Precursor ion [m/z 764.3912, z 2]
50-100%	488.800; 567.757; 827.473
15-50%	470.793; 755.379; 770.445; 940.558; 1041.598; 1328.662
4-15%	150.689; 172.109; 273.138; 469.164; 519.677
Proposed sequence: QADGDTLGPVNTAIR [fairly confident]
PTMs: none | Calculated monoisotopic mass: 1526.7689 Da | Intensity explained: 55% | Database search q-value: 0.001 | Source protein: U2 small nuclear ribonucleoprotein A' (LEA1, Q08963) | Species: Saccharomyces cerevisiae | Residues the ladder does not order: Q1-A2, D3-D5, P9-R15
Matched peaks:
y7: 770.445
y8: 827.473
y9: 940.558
y10: 1041.598
y13: 1328.662
b5-H2O: 469.164
a2: 172.109
prec-H2O++: 755.379

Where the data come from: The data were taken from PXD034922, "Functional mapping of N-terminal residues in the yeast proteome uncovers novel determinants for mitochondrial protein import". The sample was obtained from Saccharomyces cerevisiae. The sample: strain: BY4741; material: cells; genotype: NAT3-protein A tagged; treatment: bait Nat3p (NatB); extract: IgG affinity purification of translating ribosomes (sel-TRAP). Enzyme: trypsin. MS2 spectra: HCD, acquired on Q Exactive.